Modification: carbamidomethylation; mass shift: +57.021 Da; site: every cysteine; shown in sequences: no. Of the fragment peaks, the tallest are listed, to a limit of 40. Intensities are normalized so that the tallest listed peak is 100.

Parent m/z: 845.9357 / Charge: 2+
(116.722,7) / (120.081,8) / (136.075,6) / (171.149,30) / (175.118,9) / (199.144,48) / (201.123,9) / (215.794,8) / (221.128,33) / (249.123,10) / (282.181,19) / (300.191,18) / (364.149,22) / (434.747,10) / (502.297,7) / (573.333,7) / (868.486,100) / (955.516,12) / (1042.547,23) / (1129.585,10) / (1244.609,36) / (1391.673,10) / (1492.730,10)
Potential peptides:
* VVTFN[Deamidated]SSSPPTANQLK (99%)
Modified residues: deamidation on N5
Bond coverage: 9 of 15
Protein match: Hemicentin-1 (HMCN1, A0A2B4SKM3)
Peak identities: 502.297 -> y(4), 573.333 -> y(5), 868.486 -> y(8), 434.747 -> y(8)++, 955.516 -> y(9), 1042.547 -> y(10), 1129.585 -> y(11), 1244.609 -> y(12), 1391.673 -> y(13), 1492.730 -> y(14), 199.144 -> b(2), 300.191 -> b(3), 282.181 -> b(3)-H2O, 171.149 -> a(2), 201.123 -> int. VT, 221.128 -> int. TF-CO, 249.123 -> int. TF, 364.149 -> int. TFN[Deamidated], 120.081 -> Imm-F

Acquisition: Proteins were subjected to digestion with trypsin. Mass spectrometer: Q Exactive HF.